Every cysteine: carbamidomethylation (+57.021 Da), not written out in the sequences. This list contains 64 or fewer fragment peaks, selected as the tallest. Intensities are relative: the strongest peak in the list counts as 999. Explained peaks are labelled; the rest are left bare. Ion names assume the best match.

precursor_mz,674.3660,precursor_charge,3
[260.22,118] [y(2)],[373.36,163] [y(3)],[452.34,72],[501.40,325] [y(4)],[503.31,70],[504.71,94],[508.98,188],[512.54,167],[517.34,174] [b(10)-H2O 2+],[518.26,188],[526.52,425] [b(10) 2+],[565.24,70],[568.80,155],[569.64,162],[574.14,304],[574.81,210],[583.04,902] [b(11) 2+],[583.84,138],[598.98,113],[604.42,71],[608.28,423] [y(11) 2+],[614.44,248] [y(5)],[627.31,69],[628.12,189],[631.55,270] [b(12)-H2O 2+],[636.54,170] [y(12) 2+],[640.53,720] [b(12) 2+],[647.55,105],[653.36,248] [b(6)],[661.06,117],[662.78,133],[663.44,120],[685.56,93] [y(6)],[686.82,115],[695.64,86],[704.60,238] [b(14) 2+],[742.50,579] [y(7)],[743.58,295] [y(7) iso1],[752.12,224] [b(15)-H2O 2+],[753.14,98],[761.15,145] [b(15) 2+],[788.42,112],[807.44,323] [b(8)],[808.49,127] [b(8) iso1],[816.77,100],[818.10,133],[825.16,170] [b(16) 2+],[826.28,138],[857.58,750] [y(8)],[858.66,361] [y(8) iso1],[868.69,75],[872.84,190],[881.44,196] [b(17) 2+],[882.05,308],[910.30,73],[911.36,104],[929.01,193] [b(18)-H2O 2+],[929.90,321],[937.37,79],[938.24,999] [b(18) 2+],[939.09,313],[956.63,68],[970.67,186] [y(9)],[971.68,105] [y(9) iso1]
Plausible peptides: {"SNSLHNPGPFLDGALQLIK": 0.99}
Molecular formula: C91H145N25O27; Theoretical neutral mass: 2020.0742 Da; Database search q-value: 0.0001; From protein: Uncharacterized protein (Tb06.4M18.320, Q584U9); Organism: Trypanosoma brucei; Residues the ladder does not order: S1-N6, P9-F10

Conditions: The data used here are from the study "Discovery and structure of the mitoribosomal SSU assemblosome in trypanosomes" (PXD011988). organism=Trypanosoma brucei brucei TREU927. Reduction (TCEP), alkylation (iodoacetamide), Lys-C and trypsin digestion, Sep-Pak tC18 cleanup; LC-MS/MS on LTQ Orbitrap Elite, 120,000 resolution MS1, ion trap fragmentation. Sample conditions: strain: TREU927; material: affinity-purified mitoribosomal small subunit assembly intermediate. The protease used was trypsin. The spectra were recorded on LTQ Orbitrap Elite. Low-resolution MS/MS; allow 0.5 m/z on fragment masses.